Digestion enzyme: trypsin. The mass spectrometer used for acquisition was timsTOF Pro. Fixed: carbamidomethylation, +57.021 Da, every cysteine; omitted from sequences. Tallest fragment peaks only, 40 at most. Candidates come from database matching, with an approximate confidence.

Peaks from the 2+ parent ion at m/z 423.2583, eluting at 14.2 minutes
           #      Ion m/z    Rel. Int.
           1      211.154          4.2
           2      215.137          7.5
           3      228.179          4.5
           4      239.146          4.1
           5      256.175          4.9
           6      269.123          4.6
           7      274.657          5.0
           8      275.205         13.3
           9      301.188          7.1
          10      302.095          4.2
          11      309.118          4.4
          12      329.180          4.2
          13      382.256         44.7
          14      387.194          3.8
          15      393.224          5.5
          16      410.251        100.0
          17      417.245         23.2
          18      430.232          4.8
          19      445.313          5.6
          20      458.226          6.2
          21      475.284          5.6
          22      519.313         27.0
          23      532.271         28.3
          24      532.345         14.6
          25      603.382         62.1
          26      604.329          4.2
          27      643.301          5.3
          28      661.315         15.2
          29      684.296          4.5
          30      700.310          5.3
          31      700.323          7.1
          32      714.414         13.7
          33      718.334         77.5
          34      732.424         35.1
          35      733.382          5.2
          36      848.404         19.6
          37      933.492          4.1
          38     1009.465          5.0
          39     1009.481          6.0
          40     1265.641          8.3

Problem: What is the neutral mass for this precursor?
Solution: 844.502 Da, the result of (m/z minus 1.00728) times 2.

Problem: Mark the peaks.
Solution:
275.205 y2 +KK
445.313 y4 +GL
532.345 y5 +S
603.382 y6 +A
732.424 y7 +E
458.226 b5
714.414 y7-H2O
215.137 a2
430.232 a5
329.180 int(ASGL)

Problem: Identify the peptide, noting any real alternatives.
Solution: LEASGLKK
Reliability: almost certain, 99%
Other possibilities: none found
Probable second peptide in the scan: RVPGHGEDLER, charge 3, m/z 422.22; its peaks: b2 256.175, b4 410.251, y3 417.245, y4 532.271, b6 604.329, y5 661.315, y6 718.334, b8 848.404, y9 1009.465